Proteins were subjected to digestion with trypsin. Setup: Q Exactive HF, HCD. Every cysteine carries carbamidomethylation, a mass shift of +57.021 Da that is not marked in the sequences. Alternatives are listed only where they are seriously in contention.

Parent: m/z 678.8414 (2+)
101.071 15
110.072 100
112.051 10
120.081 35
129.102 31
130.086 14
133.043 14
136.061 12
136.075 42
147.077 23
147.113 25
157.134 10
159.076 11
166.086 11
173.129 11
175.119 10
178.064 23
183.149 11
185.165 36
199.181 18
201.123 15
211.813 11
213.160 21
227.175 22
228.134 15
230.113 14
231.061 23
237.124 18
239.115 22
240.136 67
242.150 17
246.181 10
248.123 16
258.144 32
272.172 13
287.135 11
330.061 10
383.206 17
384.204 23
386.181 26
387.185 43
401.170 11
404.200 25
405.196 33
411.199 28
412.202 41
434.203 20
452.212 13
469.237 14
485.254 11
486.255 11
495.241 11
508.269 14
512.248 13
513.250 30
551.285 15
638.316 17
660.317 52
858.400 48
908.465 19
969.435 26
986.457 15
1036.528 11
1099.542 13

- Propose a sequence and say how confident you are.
  1. GTVLQGYSFGAEK (confidence 99%)

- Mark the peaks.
  m/z 101.071: Imm-Q
m/z 120.081: Imm-F
m/z 129.102: y1-H2O
m/z 130.086: y1-NH3
m/z 136.075: Imm-Y
m/z 147.113: y1
m/z 159.076: b2
m/z 240.136: b3-H2O
m/z 258.144: b3
m/z 387.185: y4-NH3
m/z 551.285: y5
m/z 638.316: y6
m/z 858.400: y8
m/z 969.435: y9-NH3
m/z 986.457: y9
m/z 1099.542: y10

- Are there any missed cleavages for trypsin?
  Missed cleavages: none.

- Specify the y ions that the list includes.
  y1, y5, y6, y8, y9 and y10.

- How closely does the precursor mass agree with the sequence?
  A theoretical m/z of 678.8433 puts the error at -2.9 ppm.